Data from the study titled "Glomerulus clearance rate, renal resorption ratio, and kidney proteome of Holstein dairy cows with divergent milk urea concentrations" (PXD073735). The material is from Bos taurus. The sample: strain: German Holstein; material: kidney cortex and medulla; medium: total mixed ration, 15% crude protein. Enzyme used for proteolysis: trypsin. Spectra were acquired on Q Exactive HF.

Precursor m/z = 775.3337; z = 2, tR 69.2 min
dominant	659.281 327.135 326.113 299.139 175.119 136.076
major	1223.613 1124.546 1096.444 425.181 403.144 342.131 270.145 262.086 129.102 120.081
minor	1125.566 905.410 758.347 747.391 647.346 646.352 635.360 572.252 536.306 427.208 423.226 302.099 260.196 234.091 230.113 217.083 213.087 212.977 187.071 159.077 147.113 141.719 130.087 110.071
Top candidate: DADTQNFVSFVC(+47.98)R (90%)
Mods: trioxidation on C12
Elemental formula: C64H96N18O25S
Monoisotopic mass: 1548.6515 Da
Matched intensity: 37%
Protein: Enoyl-CoA delta isomerase 1, mitochondrial (DCI, Q2NL38)
Taxon: Bos taurus
Order not fixed by the main ion series: D1-A2, Q5-N6
Marked peaks: 175.119 -> y1+ | 326.113 -> y2+ | 425.181 -> y3+ | 572.252 -> y4+ | 659.281 -> y5+ | 758.347 -> y6+ | 905.410 -> y7+ | 187.071 -> b2+ | 302.099 -> b3+ | 403.144 -> b4+ | 159.077 -> a2+ | 120.081 -> imm. F